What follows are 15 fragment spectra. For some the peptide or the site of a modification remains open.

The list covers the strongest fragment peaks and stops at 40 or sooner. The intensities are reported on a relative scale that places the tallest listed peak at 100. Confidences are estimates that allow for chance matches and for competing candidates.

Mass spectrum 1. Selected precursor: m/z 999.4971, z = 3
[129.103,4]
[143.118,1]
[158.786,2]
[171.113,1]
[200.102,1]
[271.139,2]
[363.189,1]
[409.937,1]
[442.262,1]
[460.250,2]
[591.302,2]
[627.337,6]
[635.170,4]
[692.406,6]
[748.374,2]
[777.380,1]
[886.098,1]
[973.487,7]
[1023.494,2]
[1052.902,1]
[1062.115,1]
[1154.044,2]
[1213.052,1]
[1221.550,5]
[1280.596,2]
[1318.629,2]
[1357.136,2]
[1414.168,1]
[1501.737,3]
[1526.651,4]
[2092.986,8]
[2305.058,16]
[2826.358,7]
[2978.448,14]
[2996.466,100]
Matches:
1. AVLGTIHPDPEIEESKQETSMILDSEK (prob. 0.90)
Intensity explained: 76%
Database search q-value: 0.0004
Measured neutral mass: 2995.469 Da
Fragment matches: [(129.103, "y1-H2O"), (143.118, "a2"), (171.113, "b2"), (363.189, "y3"), (442.262, "b5"), (591.302, "y5"), (692.406, "b7"), (748.374, "y13++"), (1023.494, "y9"), (1213.052, "y21-NH3++"), (1221.550, "y21++"), (1280.596, "y11"), (1357.136, "y24++"), (1501.737, "b14"), (2092.986, "y18"), (2305.058, "y20"), (2826.358, "y25"), (2996.466, "precursor")]

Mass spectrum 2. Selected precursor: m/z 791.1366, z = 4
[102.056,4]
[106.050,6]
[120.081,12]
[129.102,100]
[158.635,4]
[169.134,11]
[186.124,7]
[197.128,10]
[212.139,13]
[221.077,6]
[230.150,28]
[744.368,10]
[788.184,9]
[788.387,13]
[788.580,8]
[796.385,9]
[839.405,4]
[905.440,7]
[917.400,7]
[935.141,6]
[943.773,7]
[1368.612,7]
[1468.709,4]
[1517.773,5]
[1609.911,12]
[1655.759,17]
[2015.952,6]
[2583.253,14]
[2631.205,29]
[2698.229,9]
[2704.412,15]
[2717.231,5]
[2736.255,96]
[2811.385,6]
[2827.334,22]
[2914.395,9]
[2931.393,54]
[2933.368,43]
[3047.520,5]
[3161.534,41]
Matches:
1. TKPVPLHC(cam)DIIGDAFWKEHPEILDEDS (prob. 0.60)
Measured neutral mass: 3160.517 Da
Fragment matches: [(102.056, "immonium E"), (106.050, "y1"), (120.081, "immonium F"), (212.139, "b2-H2O"), (221.077, "y2"), (230.150, "b2"), (917.400, "y8"), (1368.612, "y23++"), (1517.773, "b14"), (2736.255, "y23"), (2914.395, "y25-H2O"), (3161.534, "precursor")]

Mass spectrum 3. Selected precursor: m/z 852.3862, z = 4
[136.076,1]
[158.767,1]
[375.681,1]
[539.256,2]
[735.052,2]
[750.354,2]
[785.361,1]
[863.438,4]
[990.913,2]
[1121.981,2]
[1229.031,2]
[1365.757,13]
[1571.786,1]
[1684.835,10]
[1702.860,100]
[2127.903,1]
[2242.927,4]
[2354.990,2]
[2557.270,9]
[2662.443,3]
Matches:
1. LHSSNPNLSTLDFGEEKNYSDGSETSSEFSK (prob. 0.90)
Intensity explained: 13%
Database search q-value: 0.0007
Measured neutral mass: 3405.516 Da
Fragment matches: [(136.076, "immonium Y"), (375.681, "b7++"), (539.256, "b5"), (750.354, "b7"), (785.361, "y7"), (863.438, "b8"), (990.913, "y18++"), (1229.031, "y22++"), (2127.903, "y19"), (2242.927, "y20")]

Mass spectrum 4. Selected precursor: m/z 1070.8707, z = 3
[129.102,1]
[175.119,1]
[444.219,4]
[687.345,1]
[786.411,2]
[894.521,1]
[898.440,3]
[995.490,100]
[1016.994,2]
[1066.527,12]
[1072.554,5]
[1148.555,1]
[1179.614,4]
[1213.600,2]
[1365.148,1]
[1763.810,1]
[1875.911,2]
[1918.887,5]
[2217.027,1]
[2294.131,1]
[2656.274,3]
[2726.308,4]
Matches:
1. GVLSQAMVMC(cam)ASSPEKIEILAPPNGSVPGDR (prob. 0.90)
Intensity explained: 89%
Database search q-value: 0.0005
Measured neutral mass: 3209.590 Da
Fragment matches: [(129.102, "a2"), (175.119, "y1"), (444.219, "y4"), (687.345, "b7"), (786.411, "b8"), (898.440, "y9"), (995.490, "y10"), (1066.527, "y11"), (1148.555, "b22-NH3++"), (1179.614, "y12"), (1918.887, "b18"), (2294.131, "y22"), (2726.308, "y26")]

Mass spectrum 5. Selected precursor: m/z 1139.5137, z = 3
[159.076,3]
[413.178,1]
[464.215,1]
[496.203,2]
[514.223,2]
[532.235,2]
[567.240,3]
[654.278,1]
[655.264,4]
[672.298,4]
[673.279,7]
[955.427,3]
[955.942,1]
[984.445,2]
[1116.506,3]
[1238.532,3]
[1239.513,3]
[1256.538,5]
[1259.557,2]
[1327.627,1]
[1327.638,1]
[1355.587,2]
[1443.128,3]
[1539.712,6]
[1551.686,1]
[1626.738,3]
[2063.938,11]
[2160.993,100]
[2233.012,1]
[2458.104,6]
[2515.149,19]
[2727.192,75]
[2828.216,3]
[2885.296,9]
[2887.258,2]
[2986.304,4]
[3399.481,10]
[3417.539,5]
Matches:
1. SAASNTGTPDGPEAPPGPDASPDASFGKQWSSSSR (prob. 0.90)
Intensity explained: 90%
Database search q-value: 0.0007
Measured neutral mass: 3415.519 Da
Fragment matches: [(159.076, "b2"), (413.178, "b5-H2O"), (464.215, "internal-PPGPD"), (496.203, "internal-PDGPE"), (514.223, "b6-H2O"), (532.235, "b6"), (567.240, "internal-PDGPEA"), (672.298, "b8-H2O"), (673.279, "b8-NH3"), (955.427, "y18++"), (1116.506, "y22++"), (1238.532, "b14-H2O"), (1239.513, "b14-NH3"), (1256.538, "b14"), (1327.638, "y12"), (1355.587, "y27-NH3++"), (1443.128, "y29++"), (1539.712, "y14"), (1626.738, "y15"), (2063.938, "y20"), (2160.993, "y21"), (2458.104, "y24"), (2515.149, "y25"), (2727.192, "y27"), (2885.296, "y29"), (2986.304, "y30")]

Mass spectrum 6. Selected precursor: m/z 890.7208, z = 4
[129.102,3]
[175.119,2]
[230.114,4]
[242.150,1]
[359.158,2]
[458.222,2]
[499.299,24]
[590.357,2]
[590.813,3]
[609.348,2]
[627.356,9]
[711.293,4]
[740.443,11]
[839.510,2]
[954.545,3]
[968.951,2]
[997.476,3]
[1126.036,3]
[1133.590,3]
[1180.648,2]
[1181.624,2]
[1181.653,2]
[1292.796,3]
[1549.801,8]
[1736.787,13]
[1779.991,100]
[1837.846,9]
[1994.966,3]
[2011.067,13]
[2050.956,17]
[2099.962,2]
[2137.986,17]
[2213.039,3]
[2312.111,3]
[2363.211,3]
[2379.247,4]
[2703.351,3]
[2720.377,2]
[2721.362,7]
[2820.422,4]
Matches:
1. TQEVLQAVAEKVKEESQLPGTGGPEDVLQPVQR (prob. 0.90)
Intensity explained: 36%
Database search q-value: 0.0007
Measured neutral mass: 3558.854 Da
Fragment matches: [(175.119, "y1"), (230.114, "b2"), (242.150, "internal-AVA"), (359.158, "b3"), (458.222, "b4"), (499.299, "y4"), (590.813, "y10++"), (627.356, "y5"), (740.443, "y6"), (839.510, "y7"), (954.545, "y8"), (1133.590, "b21++"), (1180.648, "y10"), (1181.624, "b23-H2O++"), (1181.653, "y10 isotope"), (1549.801, "y15"), (2011.067, "b18"), (2363.211, "y22"), (2703.351, "b26-H2O"), (2721.362, "b26"), (2820.422, "b27")]

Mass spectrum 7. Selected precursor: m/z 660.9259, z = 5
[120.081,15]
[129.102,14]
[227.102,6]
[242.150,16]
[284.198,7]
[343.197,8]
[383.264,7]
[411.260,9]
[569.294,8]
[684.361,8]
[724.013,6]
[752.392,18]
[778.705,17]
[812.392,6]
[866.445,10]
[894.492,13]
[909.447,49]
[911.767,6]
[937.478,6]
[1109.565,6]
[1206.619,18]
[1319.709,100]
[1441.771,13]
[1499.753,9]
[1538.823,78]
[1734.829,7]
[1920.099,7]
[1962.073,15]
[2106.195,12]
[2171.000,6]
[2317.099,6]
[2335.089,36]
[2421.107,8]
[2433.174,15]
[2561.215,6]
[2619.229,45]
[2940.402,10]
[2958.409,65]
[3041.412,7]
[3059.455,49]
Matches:
1. IQTPELGEVFQNKDSDYLKNDNPEEHLK (prob. 0.90)
Intensity explained: 41%
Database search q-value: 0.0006
Measured neutral mass: 3299.593 Da
Fragment matches: [(120.081, "immonium F"), (129.102, "y1-H2O"), (227.102, "internal-PE"), (242.150, "b2"), (343.197, "b3"), (569.294, "b5"), (752.392, "y6"), (778.705, "y19+++"), (812.392, "b21+++"), (1499.753, "y12"), (2433.174, "y20"), (2619.229, "y22"), (2940.402, "y25-H2O"), (2958.409, "y25"), (3041.412, "b26"), (3059.455, "y26")]

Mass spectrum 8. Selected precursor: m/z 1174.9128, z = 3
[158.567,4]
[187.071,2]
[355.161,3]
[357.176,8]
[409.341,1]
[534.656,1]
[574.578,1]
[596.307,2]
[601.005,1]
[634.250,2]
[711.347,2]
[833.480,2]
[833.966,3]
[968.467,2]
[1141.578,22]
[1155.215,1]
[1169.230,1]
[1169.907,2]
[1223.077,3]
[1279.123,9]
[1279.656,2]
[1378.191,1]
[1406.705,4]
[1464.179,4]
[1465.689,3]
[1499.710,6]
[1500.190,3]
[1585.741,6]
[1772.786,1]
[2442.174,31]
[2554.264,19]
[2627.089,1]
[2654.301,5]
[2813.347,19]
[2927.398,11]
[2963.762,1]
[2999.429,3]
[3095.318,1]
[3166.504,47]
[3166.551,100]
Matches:
1. VAGEPAADGTVLC(cam)PC(cam)C(cam)QAPTRPQALSTNLQLAR (prob. 0.90)
Intensity explained: 55%
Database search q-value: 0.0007
Measured neutral mass: 3521.717 Da
Fragment matches: [(187.071, "internal-GE"), (355.161, "internal-AGEP"), (357.176, "b4"), (596.307, "b7"), (833.480, "y15++"), (968.467, "b11"), (1141.578, "y20++"), (1169.230, "precursor-NH3+++"), (1378.191, "y24++"), (1406.705, "y25++"), (2442.174, "y21"), (2927.398, "y26"), (3166.551, "y29")]

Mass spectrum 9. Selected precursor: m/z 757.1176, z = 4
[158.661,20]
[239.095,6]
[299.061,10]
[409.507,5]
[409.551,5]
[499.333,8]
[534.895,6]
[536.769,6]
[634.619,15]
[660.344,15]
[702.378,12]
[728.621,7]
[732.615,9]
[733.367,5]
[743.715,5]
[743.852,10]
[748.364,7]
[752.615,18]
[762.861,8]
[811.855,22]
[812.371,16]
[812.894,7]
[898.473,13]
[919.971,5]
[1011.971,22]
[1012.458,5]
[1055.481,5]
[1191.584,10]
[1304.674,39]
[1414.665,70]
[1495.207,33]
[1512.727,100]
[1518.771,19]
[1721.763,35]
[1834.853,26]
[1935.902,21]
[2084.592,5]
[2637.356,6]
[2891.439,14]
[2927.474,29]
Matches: unassigned
Measured neutral mass: 3024.441 Da

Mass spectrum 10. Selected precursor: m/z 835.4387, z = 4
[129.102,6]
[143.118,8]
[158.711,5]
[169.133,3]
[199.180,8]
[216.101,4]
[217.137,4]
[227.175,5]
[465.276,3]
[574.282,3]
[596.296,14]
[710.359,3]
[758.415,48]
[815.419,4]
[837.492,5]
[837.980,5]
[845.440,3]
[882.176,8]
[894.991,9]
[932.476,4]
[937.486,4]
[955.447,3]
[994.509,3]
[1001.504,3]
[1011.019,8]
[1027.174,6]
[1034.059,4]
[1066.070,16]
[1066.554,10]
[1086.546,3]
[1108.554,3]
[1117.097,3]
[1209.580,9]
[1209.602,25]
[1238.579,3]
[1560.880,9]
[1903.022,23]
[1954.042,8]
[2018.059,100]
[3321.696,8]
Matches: unassigned
Measured neutral mass: 3337.726 Da

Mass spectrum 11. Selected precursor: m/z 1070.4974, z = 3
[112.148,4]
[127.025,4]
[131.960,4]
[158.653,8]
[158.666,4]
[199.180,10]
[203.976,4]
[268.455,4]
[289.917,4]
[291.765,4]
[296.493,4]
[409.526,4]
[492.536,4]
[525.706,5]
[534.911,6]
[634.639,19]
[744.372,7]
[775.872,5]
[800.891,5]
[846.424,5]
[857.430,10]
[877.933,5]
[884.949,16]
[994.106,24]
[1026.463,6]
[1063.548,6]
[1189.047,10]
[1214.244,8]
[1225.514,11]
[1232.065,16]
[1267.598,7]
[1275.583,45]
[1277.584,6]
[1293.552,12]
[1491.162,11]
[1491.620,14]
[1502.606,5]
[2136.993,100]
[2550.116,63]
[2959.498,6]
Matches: none found
Measured neutral mass: 3208.470 Da

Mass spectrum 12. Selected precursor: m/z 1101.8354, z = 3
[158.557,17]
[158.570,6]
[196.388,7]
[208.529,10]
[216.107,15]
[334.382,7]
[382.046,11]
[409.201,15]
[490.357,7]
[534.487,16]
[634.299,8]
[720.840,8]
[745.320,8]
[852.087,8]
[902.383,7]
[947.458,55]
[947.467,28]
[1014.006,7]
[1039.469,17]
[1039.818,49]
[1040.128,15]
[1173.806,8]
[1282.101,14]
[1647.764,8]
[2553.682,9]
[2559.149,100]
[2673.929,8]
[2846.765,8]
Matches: none found
Measured neutral mass: 3302.484 Da

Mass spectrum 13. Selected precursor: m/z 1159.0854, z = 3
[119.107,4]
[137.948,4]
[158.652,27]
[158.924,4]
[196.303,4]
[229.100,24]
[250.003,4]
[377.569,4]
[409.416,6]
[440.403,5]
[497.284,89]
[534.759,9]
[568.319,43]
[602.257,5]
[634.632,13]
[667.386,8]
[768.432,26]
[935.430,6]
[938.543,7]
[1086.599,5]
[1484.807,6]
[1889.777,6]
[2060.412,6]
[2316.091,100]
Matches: none found
Measured neutral mass: 3474.234 Da

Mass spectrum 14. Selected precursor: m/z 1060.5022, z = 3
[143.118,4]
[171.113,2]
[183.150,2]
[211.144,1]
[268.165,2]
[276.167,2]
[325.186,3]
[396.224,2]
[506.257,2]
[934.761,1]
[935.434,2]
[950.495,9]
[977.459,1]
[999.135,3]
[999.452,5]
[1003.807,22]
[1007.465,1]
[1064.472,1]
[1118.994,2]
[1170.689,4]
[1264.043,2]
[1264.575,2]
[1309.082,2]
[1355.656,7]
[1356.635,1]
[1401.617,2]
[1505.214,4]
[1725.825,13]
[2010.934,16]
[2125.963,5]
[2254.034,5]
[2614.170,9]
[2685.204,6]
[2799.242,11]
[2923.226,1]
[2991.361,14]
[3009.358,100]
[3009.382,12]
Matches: no reliable match
Measured neutral mass: 3178.485 Da

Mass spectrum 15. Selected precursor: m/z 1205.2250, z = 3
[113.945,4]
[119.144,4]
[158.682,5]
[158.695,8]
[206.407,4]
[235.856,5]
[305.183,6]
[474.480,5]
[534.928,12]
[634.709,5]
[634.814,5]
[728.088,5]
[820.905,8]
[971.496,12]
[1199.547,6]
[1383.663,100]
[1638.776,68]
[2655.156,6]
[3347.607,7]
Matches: unidentified
Measured neutral mass: 3612.653 Da

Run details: This sample is of Homo sapiens origin. The study identifies interaction partners of the ER protein PDZD8 and of Protrudin (ZFYVE27) to characterise an ER–late endosome membrane contact site. Endogenous proteins were immunoprecipitated from crosslinked HCT116 cells with anti-PDZD8 or anti-Protrudin antibodies, or without antibody as control, in three biological replicates each, and analysed by label-free mass spectrometry. Digested with trypsin. Instrument used: Q Exactive Plus. Charge deconvolution was applied to those fragments whose charge was readable.